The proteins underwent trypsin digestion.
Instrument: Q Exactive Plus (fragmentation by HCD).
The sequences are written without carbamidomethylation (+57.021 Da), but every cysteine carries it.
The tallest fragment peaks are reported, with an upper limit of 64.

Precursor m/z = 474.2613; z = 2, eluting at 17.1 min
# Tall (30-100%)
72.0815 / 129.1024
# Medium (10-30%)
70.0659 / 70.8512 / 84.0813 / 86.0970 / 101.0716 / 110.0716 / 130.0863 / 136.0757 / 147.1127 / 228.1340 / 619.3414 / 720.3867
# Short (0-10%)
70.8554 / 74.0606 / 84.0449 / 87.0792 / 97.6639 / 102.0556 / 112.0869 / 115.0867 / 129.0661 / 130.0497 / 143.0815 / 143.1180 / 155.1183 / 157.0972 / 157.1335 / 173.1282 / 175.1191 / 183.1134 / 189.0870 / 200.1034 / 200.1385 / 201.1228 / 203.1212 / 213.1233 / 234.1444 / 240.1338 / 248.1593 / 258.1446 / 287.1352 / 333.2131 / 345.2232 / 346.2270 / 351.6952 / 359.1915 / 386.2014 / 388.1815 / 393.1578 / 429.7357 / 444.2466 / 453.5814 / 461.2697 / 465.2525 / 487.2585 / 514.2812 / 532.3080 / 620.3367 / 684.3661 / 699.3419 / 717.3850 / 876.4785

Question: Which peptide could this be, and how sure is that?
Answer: AGVTSAQVSK - 0.99

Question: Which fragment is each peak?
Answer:
72.0815: immonium V
129.1024: y1-H2O
84.0813: immonium K-NH3
720.3867: y7
619.3414: y6
147.1127: y1
130.0863: y1-NH3
101.0716: a2
228.1340: b3
234.1444: y2
201.1228: internal VT
183.1134: internal VT-H2O
532.3080: y5
129.0661: b2
333.2131: y3
287.1352: internal SAQ
74.0606: immonium T
84.0449: immonium Q-NH3
258.1446: y5-NH3++
429.7357: y9-H2O++
876.4785: y9
388.1815: internal TSAQ
461.2697: y4
200.1385: a3
200.1034: internal AQ
444.2466: y4-NH3
386.2014: internal SAQV
189.0870: internal TS
157.0972: internal GV
465.2525: precursor-H2O++
173.1282: internal VT-CO
359.1915: internal VTSA
351.6952: y7-H2O++

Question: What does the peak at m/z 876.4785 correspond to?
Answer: Ion: y9. m/z: 876.4785. Corresponds to the last 9 residues (GVTSAQVSK), charge 1+.

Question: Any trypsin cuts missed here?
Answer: No site was missed.

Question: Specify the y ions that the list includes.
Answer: y1, y2, y3, y4, y5, y6, y7 and y9.

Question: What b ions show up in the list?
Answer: b2 and b3.